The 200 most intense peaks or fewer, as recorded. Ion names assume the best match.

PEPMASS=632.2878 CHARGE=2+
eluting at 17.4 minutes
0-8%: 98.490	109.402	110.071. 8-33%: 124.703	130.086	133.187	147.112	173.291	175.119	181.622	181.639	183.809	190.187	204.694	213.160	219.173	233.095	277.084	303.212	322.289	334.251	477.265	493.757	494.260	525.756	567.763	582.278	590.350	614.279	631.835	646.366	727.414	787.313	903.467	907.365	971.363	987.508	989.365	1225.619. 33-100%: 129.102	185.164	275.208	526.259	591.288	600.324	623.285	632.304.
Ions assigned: y1 +K = 147.11, y2 +K = 275.21, y4 +SD = 477.27, y5 +L = 590.35, y6 +H = 727.41, y8 +ME = 987.51, y9^2 +M[+15.9949] = 567.76, b2 +EM[+15.9949] = 277.08, b6 = 787.31, b8 +SD = 989.37, y1-18 = 129.10, y1-17 = 130.09, b8-18 = 971.36, precursor-18^2 = 623.29, Imm-H = 110.07
Best candidate: EM[+15.9949]MEHLSDKK
Probability correct: 0.90
Other candidates: EMM[+15.9949]EHLSDKK, probability 0.05
The fragments leave the site open.
Mods: oxidation on M2
Elemental formula: C51H86N14O19S2
Precursor error: -1.9 ppm
Bonds covered: 7 of 9
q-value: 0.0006
Protein match: DEAD-box ATP-dependent RNA helicase 35 (RH35, Q9LU46)
Residues: 80-89
Species: Arabidopsis thaliana
Measured neutral mass: 1262.561 Da
Order taken from the database: M3-E4, S7-D8

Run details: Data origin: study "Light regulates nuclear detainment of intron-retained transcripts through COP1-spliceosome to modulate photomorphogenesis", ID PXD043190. Sample source (organism): Arabidopsis thaliana. Immunoprecipitation of tagged DCS proteins, on-bead Lys-C/trypsin digestion, StageTip cleanup; Easy-nLC 1200 with a 35 cm C18 column, 75 min gradient; Orbitrap Eclipse DDA with HCD fragmentation and ion-trap MS2. Recorded for this sample: genotype: DCS2 overexpression (YFP tag); treatment: immunoprecipitation bait DCS2 (YFP tag). Protease for the digest: trypsin. The fragments were produced by HCD.